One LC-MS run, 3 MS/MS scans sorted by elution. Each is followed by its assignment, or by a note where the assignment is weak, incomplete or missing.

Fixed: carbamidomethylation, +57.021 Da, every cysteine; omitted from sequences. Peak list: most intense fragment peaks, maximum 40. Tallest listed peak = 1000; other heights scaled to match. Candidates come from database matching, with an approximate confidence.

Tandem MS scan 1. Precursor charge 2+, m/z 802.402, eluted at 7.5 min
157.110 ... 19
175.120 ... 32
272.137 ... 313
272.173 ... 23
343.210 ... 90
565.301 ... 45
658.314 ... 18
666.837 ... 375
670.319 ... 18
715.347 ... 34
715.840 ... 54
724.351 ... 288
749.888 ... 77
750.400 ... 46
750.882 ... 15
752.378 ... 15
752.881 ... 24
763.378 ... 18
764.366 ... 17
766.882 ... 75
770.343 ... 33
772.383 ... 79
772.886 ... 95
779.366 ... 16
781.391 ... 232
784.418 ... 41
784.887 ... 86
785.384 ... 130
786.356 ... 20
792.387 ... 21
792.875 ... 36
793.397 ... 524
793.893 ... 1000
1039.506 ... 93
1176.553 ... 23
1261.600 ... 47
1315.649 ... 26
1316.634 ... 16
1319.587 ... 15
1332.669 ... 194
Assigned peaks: 175.120 is y1, 272.173 is y2, 343.210 is y3, 1039.506 is y9, 1332.669 is y11, 666.837 is y11²⁺, 724.351 is y12²⁺, 272.137 is b2, 565.301 is b4, 1261.600 is b10, 715.347 is b12²⁺, 157.110 is y1-H2O, 1315.649 is y11-NH3, 715.840 is y12-NH3²⁺, 793.397 is prec-H2O²⁺, 793.893 is prec-NH3²⁺
Suggested sequence: RDHRPPCAQE[+14.0157]APR
Posterior probability: 85%

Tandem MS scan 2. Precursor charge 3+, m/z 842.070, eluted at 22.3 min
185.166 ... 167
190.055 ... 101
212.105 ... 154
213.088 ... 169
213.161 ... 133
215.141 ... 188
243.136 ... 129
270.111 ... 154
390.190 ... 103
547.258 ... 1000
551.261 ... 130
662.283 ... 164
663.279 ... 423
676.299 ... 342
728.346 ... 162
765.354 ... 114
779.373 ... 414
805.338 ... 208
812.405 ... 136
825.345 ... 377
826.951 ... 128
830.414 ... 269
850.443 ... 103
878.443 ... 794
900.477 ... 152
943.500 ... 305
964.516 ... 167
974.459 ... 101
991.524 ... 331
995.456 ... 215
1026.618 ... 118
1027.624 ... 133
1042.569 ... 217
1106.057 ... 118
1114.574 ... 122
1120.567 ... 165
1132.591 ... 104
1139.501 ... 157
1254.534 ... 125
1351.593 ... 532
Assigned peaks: 547.258 is y4, 662.283 is y5, 825.345 is y6, 995.456 is y8, 1139.501 is y10, 1254.534 is y11, 1351.593 is y12, 676.299 is y12²⁺, 213.161 is b2, 830.414 is b8, 943.500 is b9, 1042.569 is b10, 812.405 is b8-H2O, 185.166 is a2, 213.088 is internal PD, 215.141 is internal LE-CO, 243.136 is internal LE, 270.111 is internal PDG
Suggested sequence: VLECLASGIVMPDGSGIYDPCE[+14.0157]K
Posterior probability: 80%
Other possibilities: VLECLASGIVMPDGSGIYDPCEK[+14.0157] (prob. 5%)
The fragments leave the site open.

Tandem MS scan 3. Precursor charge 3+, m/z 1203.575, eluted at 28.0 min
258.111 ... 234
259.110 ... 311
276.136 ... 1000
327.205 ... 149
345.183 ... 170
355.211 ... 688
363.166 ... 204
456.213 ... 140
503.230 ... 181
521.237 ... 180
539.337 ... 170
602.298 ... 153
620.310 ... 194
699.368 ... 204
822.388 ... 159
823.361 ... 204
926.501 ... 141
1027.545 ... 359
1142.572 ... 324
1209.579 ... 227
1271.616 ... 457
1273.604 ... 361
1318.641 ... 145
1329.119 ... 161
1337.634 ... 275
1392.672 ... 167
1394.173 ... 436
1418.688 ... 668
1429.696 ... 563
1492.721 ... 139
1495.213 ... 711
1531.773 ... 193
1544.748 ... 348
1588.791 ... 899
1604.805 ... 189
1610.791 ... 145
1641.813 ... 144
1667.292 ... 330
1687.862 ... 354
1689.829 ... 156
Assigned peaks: 355.211 is y3, 539.337 is y5, 699.368 is y6, 926.501 is y8, 1027.545 is y9, 1142.572 is y10, 1271.616 is y11, 1418.688 is y12, 1531.773 is y13, 1588.791 is y14, 1687.862 is y15, 1273.604 is y22²⁺, 1337.634 is y23²⁺, 1394.173 is y24²⁺, 1429.696 is y25²⁺, 1495.213 is y26²⁺, 1544.748 is y27²⁺, 1667.292 is y30²⁺, 276.136 is b2, 363.166 is b3, 521.237 is b5, 620.310 is b6, 822.388 is b8, 1329.119 is y23-NH3²⁺, 259.110 is b2-NH3, 503.230 is b5-H2O, 602.298 is b6-H2O, 258.111 is internal QE, 345.183 is internal SSAV
Suggested sequence: FQSSAVMALQEACEAYLVGLFEDTNLCAIHAK and a sodium ion in place of a proton (+21.982 Da), position not fixed by the fragments
Posterior probability: 90%

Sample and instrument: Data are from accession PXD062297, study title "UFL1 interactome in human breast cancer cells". Sampled organism(s): Homo sapiens. Experimental condition: strain: MDA-MB-231; material: cells; genotype: stable expression of Flag-UFL1; treatment: MG132; anti-Flag pull-down of Flag-UFL1; time: 6 h MG132; extract: anti-Flag immunoprecipitate, in-gel tryptic digest. Protease for the digest: trypsin. The instrument was Q Exactive, and the fragmentation method was HCD.